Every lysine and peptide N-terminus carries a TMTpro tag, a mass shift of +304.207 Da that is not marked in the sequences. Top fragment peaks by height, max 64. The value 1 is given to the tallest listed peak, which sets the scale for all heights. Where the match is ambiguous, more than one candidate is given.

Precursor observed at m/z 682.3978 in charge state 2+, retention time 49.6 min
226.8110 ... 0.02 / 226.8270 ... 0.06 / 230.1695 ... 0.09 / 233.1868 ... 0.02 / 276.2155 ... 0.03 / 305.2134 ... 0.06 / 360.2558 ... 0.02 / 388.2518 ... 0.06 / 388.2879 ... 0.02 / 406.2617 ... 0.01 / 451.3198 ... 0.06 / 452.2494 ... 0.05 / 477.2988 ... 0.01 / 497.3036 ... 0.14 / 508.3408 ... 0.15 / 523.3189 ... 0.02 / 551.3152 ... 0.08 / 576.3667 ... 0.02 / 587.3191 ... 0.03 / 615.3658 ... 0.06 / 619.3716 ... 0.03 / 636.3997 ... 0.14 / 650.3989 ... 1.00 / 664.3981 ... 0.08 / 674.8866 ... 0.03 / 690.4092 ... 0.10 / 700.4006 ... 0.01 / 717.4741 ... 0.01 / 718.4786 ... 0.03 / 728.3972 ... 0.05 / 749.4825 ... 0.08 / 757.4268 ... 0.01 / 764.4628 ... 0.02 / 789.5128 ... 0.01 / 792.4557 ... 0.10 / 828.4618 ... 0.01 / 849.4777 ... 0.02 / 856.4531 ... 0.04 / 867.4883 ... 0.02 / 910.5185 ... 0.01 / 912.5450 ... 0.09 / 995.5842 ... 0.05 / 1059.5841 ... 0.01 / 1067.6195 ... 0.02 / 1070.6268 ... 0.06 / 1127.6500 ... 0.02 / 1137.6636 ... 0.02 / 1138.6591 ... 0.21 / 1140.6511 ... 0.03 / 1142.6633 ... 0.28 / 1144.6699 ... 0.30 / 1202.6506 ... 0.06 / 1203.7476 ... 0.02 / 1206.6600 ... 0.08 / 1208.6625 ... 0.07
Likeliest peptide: M[Oxidation]GFLSGK
Confidence in the match: low
Other possibilities: M[Oxidation]LAGYGK (very low)
Identified fragments for the first candidate:
451.3198: y(1)
508.3408: y(2)
912.5450: y(6)
452.2494: b(1)
856.4531: b(5)
792.4557: b(5)-CH4SO
849.4777: b(6)-CH4SO
828.4618: a(5)
650.3989: p-CH4SO^2
305.2134: cleaved tag

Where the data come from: The protein sample was treated with trypsin for digestion. Instrument: Orbitrap Fusion Lumos.